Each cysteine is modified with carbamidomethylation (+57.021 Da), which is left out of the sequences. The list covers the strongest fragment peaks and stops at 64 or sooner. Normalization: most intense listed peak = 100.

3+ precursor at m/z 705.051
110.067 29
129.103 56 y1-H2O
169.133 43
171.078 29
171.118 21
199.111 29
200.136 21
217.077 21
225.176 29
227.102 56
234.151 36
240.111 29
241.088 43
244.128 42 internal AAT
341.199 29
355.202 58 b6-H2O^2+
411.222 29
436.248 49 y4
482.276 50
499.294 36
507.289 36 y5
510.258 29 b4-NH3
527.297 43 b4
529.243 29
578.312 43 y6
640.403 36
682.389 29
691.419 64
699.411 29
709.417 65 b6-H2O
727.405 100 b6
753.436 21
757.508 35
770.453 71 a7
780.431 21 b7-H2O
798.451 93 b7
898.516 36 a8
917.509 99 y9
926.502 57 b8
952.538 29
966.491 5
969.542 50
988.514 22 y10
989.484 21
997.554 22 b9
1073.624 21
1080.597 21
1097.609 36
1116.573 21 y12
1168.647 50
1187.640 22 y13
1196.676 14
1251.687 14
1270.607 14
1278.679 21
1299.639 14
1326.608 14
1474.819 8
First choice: RLQELSAQAGAAPELAATTSK
Confidence: highly likely
Close rivals: none
Formula: C89H153N27O32; Monoisotopic mass: 2112.1175 Da; Intensity explained: 47%; Backbone bonds with an ion: 10 of 20; Organism: Oryctolagus cuniculus; Order not fixed by the main ion series: R1-E4, L5-S6, G10-A11, P13-L15, T18-K21

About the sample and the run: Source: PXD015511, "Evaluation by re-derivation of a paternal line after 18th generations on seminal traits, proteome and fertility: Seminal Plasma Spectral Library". The sample analysed here came from Oryctolagus cuniculus. Sample details: strain: paternal line R; material: seminal plasma; extract: 1D SDS-PAGE gel slices, in-gel trypsin digest. Protein digestion was performed with trypsin. Data were collected on TripleTOF 5600.